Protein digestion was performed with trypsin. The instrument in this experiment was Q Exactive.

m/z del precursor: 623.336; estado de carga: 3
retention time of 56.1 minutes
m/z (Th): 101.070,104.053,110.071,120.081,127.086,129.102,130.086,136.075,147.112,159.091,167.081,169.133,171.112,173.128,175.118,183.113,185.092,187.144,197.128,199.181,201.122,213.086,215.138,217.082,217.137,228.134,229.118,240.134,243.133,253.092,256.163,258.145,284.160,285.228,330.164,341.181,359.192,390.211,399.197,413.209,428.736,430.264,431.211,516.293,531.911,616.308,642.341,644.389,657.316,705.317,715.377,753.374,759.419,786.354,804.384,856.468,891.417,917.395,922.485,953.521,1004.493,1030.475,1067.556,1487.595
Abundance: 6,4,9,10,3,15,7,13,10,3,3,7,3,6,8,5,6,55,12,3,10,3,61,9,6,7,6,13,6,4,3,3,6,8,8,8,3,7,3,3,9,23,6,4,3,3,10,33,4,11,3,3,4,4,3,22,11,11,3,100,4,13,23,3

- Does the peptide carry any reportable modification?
  No modification to report.

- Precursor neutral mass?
  The m/z less the proton mass (1.00728), all multiplied by 3, is 1866.986 Da.

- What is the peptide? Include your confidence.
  {"GSLTITDINPPDMRPIK": "secure"}

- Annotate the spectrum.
  147.112	y1 +K
644.389	y5
759.419	y6 +D
856.468	y7 +P
428.736	y7++
953.521	y8 +P
1067.556	y9 +N
258.145	b3 +GSL
359.192	b4 +T
129.102	y1-H2O
130.086	y1-NH3
240.134	b3-H2O
341.181	b4-H2O
330.164	int. ITD
431.211	int. TITD
104.053	immonium M
Likely interfering peptide: EILSVDAEGWK (2+, m/z 623.82): b2 243.133, y3 390.211, y6 705.317, y7 804.384, y8 891.417